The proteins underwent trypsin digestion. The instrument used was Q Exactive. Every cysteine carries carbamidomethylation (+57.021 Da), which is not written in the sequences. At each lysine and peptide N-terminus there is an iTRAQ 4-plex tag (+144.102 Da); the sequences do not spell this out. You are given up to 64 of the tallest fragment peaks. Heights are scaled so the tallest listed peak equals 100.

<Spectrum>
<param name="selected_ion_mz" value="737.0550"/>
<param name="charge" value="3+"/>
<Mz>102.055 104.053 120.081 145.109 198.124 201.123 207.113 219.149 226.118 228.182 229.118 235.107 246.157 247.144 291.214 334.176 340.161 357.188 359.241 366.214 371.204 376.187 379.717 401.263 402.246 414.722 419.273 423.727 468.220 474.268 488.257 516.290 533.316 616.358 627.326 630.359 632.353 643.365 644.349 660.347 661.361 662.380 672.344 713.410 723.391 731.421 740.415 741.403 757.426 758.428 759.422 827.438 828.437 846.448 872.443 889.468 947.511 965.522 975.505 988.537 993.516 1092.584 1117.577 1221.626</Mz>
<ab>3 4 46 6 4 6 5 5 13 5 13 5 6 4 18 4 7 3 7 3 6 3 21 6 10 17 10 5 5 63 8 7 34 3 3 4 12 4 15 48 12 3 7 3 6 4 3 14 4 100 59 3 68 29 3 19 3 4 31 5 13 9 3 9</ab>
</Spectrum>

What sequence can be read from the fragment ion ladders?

With a charge of 3+, the precursor at m/z 737.0550 amounts to 2208.143 Da as a neutral molecule.

From a start of water plus a proton (19.018), the y ions read from the C-terminal end:
y1 291.214: +272.196 = K(+144.10)
y2 419.273: +128.059 = Q
y3 533.316: +114.043 = N
y5 758.428: +225.112 = tentatively P + Q, order unknown
y6 889.468: +131.040 = M
y7 988.537: +99.069 = V
y8 1117.577: +129.040 = E
Subtracting the last y ion from MH+: 1091.57 = a gap of unknown composition

b ions read from the N-terminal end; the starting point is a proton (1.007):
b1 246.157: +245.150 = T with the terminal +144.10
b2 359.241: +113.084 = L/I
b3 474.268: +115.027 = D
b4 660.347: +186.079 = W
b5 759.422: +99.075 = V
b6 846.448: +87.026 = S
b7 993.516: +147.068 = F
b8 1092.584: +99.068 = V
b9 1221.626: +129.042 = E

Partial sequence: TLDWVSFVEVM(225.112 Da)NQK. Leu and Ile weigh the same, so both are written L.

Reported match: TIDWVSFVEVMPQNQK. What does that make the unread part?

The gap of 225.112 is PQ, calculated 225.111.
The whole peptide comes to 2208.149 Da, against 2208.143 measured.

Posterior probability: 99%
Annotation: y1 at 291.21, y2 at 419.27, y3 at 533.32, y5 at 758.43, y5++ at 379.72, y6 at 889.47, y7 at 988.54, y8 at 1117.58, b1 at 246.16, b2 at 359.24, b3 at 474.27, b4 at 660.35, b5 at 759.42, b6 at 846.45, b7 at 993.52, b8 at 1092.58, b9 at 1221.63, y2-H2O at 401.26, y2-NH3 at 402.25, y3-NH3 at 516.29, y4-H2O at 643.37, y4-NH3 at 644.35, y5-NH3++ at 371.20, y6-NH3 at 872.44, b5-H2O at 741.40, b6-H2O at 828.44, b7-H2O at 975.51, a4 at 632.35, a5 at 731.42, a7 at 965.52, internal PQ-CO at 198.12, internal ID-CO at 201.12, internal SF-CO at 207.11, internal FV-CO at 219.15, internal PQ at 226.12, internal ID at 229.12, internal SF at 235.11, internal FV at 247.14, internal VSF at 334.18, internal PQN at 340.16, internal FVE at 376.19, internal PQNQ at 468.22, imm. E at 102.06, imm. M at 104.05, imm. F at 120.08, cleaved tag at 145.11